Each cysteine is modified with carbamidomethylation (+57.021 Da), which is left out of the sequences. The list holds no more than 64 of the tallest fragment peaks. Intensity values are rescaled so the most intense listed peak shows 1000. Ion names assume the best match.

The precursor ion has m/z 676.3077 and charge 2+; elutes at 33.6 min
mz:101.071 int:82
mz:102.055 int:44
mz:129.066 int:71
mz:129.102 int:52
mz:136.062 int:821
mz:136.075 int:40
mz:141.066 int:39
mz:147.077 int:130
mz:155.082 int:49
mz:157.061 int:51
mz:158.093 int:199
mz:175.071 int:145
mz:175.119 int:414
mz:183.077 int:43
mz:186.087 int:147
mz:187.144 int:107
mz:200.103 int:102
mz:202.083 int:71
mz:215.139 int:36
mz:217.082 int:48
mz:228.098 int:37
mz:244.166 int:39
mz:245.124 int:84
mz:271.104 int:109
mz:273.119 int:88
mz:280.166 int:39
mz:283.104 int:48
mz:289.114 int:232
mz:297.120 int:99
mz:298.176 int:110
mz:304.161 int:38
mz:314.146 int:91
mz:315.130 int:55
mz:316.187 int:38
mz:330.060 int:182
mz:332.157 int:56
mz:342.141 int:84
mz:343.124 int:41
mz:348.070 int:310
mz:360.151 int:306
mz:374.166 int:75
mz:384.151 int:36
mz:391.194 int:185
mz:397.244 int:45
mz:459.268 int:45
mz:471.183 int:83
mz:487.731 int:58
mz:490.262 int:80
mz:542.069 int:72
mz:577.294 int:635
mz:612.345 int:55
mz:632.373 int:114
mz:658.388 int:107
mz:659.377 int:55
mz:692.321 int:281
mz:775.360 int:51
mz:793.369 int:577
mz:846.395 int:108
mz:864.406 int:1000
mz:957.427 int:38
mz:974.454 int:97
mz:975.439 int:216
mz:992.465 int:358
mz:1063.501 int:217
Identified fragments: 175.119 -> y_1, 304.161 -> y_2, 391.194 -> y_3, 490.262 -> y_4, 577.294 -> y_5, 692.321 -> y_6, 793.369 -> y_7, 864.406 -> y_8, 992.465 -> y_9, 1063.501 -> y_10, 175.071 -> b_2, 289.114 -> b_3, 360.151 -> b_4, 158.093 -> y_1-NH3, 374.166 -> y_3-NH3, 775.360 -> y_7-H2O, 846.395 -> y_8-H2O, 974.454 -> y_9-H2O, 975.439 -> y_9-NH3, 487.731 -> y_9-H2O++, 157.061 -> b_2-H2O, 271.104 -> b_3-H2O, 342.141 -> b_4-H2O, 343.124 -> b_4-NH3, 471.183 -> b_5-NH3, 147.077 -> a_2, 332.157 -> a_4, 186.087 -> internal-NA, 200.103 -> internal-AQ, 202.083 -> internal-SN, 217.082 -> internal-TD, 273.119 -> internal-SNA, 314.146 -> internal-NAQ, 101.071 -> immonium Q, 102.055 -> immonium E
Top hit: SSNAQATDSVSER
Certainty: very high
Modified residues: none
Chemical formula: C51H86N18O25
Theoretical neutral mass: 1350.6012 Da
Precursor mass error: -0.2 ppm
Share of listed intensity explained: 69%
Cleavages seen: 11 of 12
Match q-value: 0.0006

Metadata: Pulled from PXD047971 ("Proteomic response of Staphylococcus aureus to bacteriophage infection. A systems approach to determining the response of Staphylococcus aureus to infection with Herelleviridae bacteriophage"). organism=Staphylococcus aureus. Recorded for this sample: strain: SA191REV (sequence type 239); material: cells; medium: LB. Protease: trypsin. The mass spectrometer used for acquisition was Q Exactive HF.